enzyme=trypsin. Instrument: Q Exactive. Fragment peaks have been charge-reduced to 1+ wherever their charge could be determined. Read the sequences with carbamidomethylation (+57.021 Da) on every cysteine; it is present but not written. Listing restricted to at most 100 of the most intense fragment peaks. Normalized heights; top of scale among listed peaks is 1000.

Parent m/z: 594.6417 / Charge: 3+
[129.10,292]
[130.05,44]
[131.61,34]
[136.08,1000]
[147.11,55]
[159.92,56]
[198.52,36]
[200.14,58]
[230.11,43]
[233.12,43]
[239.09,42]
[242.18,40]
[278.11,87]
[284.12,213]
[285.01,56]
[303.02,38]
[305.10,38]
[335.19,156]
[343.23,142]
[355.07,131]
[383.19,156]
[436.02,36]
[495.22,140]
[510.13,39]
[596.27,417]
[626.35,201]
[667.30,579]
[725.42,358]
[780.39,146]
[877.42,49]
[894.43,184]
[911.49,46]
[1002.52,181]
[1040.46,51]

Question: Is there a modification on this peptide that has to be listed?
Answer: No, none to report.

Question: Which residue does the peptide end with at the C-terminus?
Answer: Lysine, written K.

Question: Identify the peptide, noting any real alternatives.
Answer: KLTPGEVYNLATCSTK - very high

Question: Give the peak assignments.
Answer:
147.11 → y1
335.19 → y3
495.22 → y4
596.27 → y5
667.30 → y6
780.39 → y7
894.43 → y8
242.18 → b2
343.23 → b3
626.35 → b6
725.42 → b7
1002.52 → b9
129.10 → y1-H2O
1040.46 → y9-NH3
278.11 → int(YN)
284.12 → int(PGE)
383.19 → int(PGEV)
136.08 → imm Y

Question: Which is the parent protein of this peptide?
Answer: Neuronal pentraxin-1 (NPTX1, Q15818), residues 385 to 400.

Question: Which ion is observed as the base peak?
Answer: Assignment for m/z 136.08: imm Y, i.e. the immonium ion of tyrosine.